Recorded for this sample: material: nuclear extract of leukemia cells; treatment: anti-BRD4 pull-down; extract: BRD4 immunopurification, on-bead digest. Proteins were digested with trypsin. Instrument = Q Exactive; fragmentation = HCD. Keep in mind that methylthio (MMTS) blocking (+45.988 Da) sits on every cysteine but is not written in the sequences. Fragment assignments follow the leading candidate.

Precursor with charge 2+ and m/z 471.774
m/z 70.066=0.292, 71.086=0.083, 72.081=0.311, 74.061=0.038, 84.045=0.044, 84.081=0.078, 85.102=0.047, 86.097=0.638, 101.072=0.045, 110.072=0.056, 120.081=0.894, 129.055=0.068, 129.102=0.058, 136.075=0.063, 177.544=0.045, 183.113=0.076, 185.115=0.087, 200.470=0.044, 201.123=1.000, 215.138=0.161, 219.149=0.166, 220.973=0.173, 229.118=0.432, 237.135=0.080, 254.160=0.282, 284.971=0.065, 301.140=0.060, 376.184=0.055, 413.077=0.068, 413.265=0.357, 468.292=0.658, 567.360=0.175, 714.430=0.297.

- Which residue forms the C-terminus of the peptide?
  V, valine.

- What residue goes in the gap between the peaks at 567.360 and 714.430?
  The gap is 147.070, which matches phenylalanine (F), residue mass 147.068.

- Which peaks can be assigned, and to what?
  {"y2": 215.138, "y4": 468.292, "y5": 567.360, "y6": 714.430, "b2": 229.118, "b3": 376.184, "a2": 201.123, "int(PR)": 254.160, "imm(P)": 70.066, "imm(V)": 72.081, "imm(L/I)": 86.097, "imm(F)": 120.081}

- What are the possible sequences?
  DLFVPRPV [high, 95%]

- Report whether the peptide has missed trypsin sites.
  None.